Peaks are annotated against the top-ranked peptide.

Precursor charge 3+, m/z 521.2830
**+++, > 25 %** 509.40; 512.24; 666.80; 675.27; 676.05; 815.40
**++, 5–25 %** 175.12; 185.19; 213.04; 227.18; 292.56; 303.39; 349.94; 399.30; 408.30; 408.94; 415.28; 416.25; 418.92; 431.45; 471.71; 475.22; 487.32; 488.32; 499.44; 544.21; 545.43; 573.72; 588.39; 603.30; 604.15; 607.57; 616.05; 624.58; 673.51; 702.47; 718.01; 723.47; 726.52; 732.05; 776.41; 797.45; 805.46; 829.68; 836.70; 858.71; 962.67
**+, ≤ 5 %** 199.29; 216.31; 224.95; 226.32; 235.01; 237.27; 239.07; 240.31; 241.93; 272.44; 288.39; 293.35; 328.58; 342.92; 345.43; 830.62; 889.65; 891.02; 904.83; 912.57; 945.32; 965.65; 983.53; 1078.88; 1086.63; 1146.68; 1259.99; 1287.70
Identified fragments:
- y1 +R, 175.12
- y2 +Q, 303.39
- y3 +L, 416.25
- y4 +Q(+0.98), 545.43
- y5 +Q, 673.51
- y6 +Y, 836.70
- y6(2+), 418.92
- y7(2+) +L, 475.22
- y10(2+) +DRE, 675.27
- y11(2+) +I, 732.05
- b2 +VI, 213.04
- b6, 726.52
- b7 +Y, 889.65
- b8(2+) +Q, 509.40
- b9 +Q(+0.98), 1146.68
- b9(2+), 573.72
- y3-NH3, 399.30
- a2, 185.19
Best match: VIDRELYQQ(+0.98)LQR
Posterior probability: 0.60
Also possible: VIDRELYQ(+0.98)QLQR, 0.40
Too few site-determining ions to place the modification firmly.
Observed mass: 1560.827 Da

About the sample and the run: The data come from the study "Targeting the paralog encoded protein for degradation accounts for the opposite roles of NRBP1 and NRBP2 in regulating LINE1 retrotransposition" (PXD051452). The sample was sourced from Homo sapiens. Digestion enzyme: trypsin. Fragment m/z values are accurate only to about 0.5.